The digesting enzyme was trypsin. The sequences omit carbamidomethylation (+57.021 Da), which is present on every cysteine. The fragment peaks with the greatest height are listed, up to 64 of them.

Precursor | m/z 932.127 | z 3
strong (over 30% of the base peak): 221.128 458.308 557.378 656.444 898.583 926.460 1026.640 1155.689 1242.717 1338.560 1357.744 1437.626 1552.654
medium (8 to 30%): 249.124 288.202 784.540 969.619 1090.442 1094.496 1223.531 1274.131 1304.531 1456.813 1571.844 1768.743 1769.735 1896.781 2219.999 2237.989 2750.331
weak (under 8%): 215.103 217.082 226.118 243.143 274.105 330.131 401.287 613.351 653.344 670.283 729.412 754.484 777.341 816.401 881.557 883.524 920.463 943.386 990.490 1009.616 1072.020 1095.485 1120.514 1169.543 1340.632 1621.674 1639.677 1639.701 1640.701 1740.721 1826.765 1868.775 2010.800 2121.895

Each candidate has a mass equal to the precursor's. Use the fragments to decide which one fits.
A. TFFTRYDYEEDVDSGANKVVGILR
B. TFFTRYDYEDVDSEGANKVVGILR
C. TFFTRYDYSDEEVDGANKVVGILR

Candidate B. Matched b and y ions: 19 for A, 26 for B and 17 for C.

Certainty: firm
Ion assignments: 215.103 internal DV; 217.082 internal SE; 221.128 a2; 243.143 internal NK; 249.124 b2; 274.105 internal SEG; 288.202 y2; 330.131 internal DVD; 401.287 y3; 458.308 y4; 557.378 y5; 613.351 y12-NH3^2; 653.344 b5; 656.444 y6; 784.540 y7; 816.401 b6; 881.557 y8-NH3; 898.583 y8; 926.460 precursor-NH3^3; 969.619 y9; 1009.616 y10-NH3; 1026.640 y10; 1094.496 b8; 1155.689 y11; 1223.531 b9; 1242.717 y12; 1338.560 b10; 1357.744 y13; 1437.626 b11; 1456.813 y14; 1552.654 b12; 1571.844 y15; 1621.674 b13-H2O; 1639.701 b13; 1640.701 b13 iso1; 1768.743 b14; 1769.735 b14 iso1; 1896.781 b16; 2121.895 b18-NH3; 2219.999 b19-H2O; 2237.989 b19